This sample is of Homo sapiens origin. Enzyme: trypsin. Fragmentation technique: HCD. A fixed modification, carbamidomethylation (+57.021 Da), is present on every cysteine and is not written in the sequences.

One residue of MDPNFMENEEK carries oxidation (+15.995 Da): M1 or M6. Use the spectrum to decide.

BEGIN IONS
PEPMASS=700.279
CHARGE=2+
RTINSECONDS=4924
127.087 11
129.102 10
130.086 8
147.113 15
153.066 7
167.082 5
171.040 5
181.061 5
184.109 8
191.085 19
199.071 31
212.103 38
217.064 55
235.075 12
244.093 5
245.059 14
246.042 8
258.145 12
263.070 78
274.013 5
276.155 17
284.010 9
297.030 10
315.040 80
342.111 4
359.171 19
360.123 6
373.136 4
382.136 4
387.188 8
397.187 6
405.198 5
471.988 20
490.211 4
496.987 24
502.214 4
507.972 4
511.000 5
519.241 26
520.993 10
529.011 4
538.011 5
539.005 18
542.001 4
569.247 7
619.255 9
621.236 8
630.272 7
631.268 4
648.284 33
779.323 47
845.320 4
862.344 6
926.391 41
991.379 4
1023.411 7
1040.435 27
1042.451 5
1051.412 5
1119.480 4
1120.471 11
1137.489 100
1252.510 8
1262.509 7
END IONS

Checked against b2 at 263.070, y6 at 779.323 and y9 at 1137.489: M1 fits, no fit for M6. With the modification at M1, the peptide reads M[Oxidation]DPNFMENEEK.

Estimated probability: 0.99
What each peak is: y9 1137.489, b2 263.070, y6 779.323, y7 926.391, int PN 212.103, y5 648.284, b2-CH4SO 199.071, y8 1040.435, y4 519.241, int PNF 359.171, y2 276.155, y1 147.113, b2-H2O 245.059, y2-H2O 258.145, a2 235.075, y9-NH3 1120.471, y1-H2O 129.102, int PNFME 619.255, b5 621.236, y3-H2O 387.188, y1-NH3 130.086, int PN-CO 184.109, y10 1252.510, y9++ 569.247, y5-H2O 630.272, y8-NH3 1023.411, b3 360.123, y3 405.198, int EN 244.093, int PNFM 490.211, y4-NH3 502.214, y9-H2O 1119.480, int ENE 373.136, b3-H2O 342.111